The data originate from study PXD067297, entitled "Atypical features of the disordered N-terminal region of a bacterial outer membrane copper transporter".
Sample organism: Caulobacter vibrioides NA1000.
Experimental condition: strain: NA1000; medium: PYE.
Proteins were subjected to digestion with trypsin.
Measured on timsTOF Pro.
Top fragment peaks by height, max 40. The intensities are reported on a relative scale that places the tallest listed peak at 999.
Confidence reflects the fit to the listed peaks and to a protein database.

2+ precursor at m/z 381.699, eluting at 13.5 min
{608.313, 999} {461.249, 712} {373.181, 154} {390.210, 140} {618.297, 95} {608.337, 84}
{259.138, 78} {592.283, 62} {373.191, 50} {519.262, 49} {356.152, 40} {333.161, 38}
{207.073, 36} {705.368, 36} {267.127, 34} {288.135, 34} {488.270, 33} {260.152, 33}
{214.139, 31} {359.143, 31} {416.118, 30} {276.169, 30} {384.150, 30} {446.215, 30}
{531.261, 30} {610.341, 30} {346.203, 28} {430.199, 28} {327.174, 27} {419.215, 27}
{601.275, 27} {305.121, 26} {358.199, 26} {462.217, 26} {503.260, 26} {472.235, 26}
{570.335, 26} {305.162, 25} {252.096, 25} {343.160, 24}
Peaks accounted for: y_2 276.169; y_3 390.210; y_4 461.249; y_5 608.313; y_6 705.368; b_4 373.191; y_2-NH3 259.138; precursor-NH3^2 373.181; PFANT internal 531.261
Peptide call: GPFANTR (prob. 99%)
Mods: none; Elemental formula: C33H51N11O10; Cleavages seen: 5 of 6; From protein: Cell shape-determining protein MreC (mreC, B8H610); Species: Caulobacter vibrioides; Order not shown by the fragments: T6-R7